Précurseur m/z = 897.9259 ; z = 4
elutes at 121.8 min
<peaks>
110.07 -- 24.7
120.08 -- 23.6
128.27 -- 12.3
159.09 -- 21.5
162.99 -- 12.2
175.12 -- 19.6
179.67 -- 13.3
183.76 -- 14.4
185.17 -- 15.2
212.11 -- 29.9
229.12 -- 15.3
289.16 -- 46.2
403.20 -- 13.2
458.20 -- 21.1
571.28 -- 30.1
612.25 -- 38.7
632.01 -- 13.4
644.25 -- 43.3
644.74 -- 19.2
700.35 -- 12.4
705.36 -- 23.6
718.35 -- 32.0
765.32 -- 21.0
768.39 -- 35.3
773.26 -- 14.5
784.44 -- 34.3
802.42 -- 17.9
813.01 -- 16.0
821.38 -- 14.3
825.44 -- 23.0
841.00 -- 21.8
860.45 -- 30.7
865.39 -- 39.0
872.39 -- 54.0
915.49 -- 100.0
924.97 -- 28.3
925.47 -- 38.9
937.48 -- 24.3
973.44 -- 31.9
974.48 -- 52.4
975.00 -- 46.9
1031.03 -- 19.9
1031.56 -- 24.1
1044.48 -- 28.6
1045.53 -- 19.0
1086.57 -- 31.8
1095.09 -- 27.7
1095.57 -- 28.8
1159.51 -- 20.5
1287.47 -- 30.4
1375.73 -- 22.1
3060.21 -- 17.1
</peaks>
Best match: RGEDLFM(ox)C(cam)M(ox)DIQLVEALC(cam)GFQKPISTLDNR (0.99)
Modifications: oxidation on M7, carbamidomethylation on C8, oxidation on M9 and carbamidomethylation on C18; Precursor mass error: -3.8 ppm; Intensity explained: 48%; Cleavages seen: 15 of 29; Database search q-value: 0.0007; Source protein: DnaJ homolog subfamily A member 1 (Dnaja1, P63037); Residues: 254-283; Organism: Mus musculus; Precursor neutral mass: 3587.674 Da; Stretches of unproven order: R1-D4, C8-D10, L13-V14, A16-L17, G19-K22, P23-I24, S25-D28
Peak annotations: y8 at 915.49 | y2 at 289.16 | b10 2+ at 644.25 | b7 at 865.39 | y16 2+ isotope at 925.47 | y13 2+ at 768.39 | b6 at 718.35 | y19-NH3 2+ at 1086.57 | y15 2+ at 860.45 | b10 at 1287.47 | b5 at 571.28 | y16 2+ at 924.97 | y19 2+ at 1095.09 | imm(F) at 120.08 | y6 at 705.36 | y12 at 1375.73 | b4 at 458.20 | y18 2+ at 1031.03 | y1 at 175.12 | int(DL) at 229.12 | b6-H2O at 700.35

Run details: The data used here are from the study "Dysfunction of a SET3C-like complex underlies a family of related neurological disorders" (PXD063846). The sample is from Mus musculus. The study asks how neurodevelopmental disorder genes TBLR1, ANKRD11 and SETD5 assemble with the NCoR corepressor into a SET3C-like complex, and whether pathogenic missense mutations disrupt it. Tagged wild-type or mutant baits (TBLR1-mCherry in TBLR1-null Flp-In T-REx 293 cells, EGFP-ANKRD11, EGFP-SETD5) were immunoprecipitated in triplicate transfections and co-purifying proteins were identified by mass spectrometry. Conditions of this sample: strain: Flp-In T-REx 293; material: cells; genotype: TBLR1 knockout; treatment: bait: wild-type TBLR1-mCherry. The digesting enzyme was trypsin. The peptide ions were fragmented by HCD.